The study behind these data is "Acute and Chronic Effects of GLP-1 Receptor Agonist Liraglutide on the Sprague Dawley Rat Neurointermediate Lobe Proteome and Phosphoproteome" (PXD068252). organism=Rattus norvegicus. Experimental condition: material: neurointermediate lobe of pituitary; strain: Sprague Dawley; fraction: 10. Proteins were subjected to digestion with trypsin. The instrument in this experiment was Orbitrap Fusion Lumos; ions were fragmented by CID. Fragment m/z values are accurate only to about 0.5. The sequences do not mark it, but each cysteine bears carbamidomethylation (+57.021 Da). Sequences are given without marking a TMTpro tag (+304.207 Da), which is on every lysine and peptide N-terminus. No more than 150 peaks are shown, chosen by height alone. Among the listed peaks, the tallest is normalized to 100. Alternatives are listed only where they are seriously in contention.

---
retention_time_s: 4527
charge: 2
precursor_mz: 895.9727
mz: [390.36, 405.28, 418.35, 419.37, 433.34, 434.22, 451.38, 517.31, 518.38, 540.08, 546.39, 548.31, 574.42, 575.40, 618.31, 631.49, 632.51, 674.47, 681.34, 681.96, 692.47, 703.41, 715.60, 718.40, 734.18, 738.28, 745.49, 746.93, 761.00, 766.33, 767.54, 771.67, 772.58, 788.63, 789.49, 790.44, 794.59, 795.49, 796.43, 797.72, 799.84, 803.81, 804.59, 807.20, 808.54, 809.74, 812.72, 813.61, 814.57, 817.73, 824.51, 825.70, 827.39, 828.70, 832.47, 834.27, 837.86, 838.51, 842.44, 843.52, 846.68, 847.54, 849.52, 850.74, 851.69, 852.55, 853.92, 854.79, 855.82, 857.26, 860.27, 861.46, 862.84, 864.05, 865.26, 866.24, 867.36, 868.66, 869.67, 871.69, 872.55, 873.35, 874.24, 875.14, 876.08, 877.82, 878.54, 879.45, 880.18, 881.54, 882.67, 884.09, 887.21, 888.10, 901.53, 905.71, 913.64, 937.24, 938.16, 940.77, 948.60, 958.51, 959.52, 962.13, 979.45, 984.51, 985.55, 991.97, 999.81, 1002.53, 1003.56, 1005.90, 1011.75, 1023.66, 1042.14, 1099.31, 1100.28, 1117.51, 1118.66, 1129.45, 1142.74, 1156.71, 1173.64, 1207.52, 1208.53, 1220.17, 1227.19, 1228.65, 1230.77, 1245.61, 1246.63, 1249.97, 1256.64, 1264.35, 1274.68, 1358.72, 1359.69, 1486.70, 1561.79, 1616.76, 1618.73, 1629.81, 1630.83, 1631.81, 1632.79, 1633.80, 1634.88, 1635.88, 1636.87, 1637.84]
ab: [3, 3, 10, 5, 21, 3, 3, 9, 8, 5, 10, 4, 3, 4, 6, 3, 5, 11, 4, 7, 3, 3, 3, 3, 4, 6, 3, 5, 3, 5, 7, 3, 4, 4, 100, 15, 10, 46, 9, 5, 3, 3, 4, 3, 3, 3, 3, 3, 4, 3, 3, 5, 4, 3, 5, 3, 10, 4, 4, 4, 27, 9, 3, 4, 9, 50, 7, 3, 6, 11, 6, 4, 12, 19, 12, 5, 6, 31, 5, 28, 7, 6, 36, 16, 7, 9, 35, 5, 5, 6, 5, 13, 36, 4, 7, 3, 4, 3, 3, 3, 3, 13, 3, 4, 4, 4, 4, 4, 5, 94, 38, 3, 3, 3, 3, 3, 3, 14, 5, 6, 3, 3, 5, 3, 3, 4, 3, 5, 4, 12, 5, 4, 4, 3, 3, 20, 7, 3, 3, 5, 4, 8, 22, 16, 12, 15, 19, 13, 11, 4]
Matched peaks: 517.31: y5, 618.31: y6, 901.53: y8, 1002.53: y9, 1117.51: y10, 1245.61: y11, 1358.72: y12, 433.34: b1, 546.39: b2, 674.47: b3, 789.49: b4, 1173.64: b7, 1274.68: b8, 984.51: y9-H2O, 1156.71: b7-NH3, 1256.64: b8-H2O, 405.28: a1, 887.21: precursor-H2O^2+, 434.22: b1 M+1, 790.44: b4 M+1, 1003.56: y9 M+1, 1118.66: y10 M+1, 1246.63: y11 M+1, 1359.69: y12 M+1
What it could be:
1. QLQDTPWTSGPTR 99%
Error: +1.4 ppm | Intensity explained: 32% | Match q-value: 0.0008 | Source protein: E3 ubiquitin-protein ligase TRIM56 (Trim56, A6J044) | Protein positions: 334-346 | Protein's organism: Rattus norvegicus | Residues whose order the peaks leave open: P6-W7, S9-R13